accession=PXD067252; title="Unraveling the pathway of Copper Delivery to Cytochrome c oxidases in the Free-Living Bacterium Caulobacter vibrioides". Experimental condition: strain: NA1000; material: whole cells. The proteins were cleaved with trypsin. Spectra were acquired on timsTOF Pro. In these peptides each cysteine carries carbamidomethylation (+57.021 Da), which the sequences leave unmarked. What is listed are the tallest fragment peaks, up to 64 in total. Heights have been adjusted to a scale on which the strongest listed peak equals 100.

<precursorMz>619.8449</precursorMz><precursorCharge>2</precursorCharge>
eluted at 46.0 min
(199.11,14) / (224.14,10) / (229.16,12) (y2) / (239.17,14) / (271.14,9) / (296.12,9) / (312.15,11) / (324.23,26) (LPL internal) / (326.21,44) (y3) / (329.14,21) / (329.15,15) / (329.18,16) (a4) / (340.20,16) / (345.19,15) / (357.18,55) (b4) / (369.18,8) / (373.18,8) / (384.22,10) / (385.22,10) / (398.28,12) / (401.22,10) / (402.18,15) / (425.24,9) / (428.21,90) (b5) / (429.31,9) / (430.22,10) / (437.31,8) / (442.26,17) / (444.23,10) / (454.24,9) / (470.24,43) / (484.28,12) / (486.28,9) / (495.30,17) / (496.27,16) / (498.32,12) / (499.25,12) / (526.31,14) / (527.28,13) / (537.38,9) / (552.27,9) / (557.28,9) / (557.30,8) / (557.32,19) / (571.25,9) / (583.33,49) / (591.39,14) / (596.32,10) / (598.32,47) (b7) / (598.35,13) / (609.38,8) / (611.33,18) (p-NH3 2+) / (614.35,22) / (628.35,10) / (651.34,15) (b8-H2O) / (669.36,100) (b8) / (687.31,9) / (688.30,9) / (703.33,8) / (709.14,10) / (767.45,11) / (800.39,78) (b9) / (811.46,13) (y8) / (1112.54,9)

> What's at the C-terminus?
The residue is proline (P).

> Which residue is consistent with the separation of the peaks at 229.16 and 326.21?
Gap 97.05: proline (P), residue mass 97.05.

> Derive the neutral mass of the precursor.
1237.675 Da = 2 × (m/z − 1.00728).

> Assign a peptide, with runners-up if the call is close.
DAVAALGAMLPLP - almost certain, 99%

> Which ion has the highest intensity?
m/z 669.36 is identified as b8, representing the first 8 residues (DAVAALGA), charge 1+.

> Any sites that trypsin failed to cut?
Zero.

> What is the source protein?
Phosphohydrolase, MutT/nudix family (CCNA_01623, A0A0H3C727), residues 127 to 139.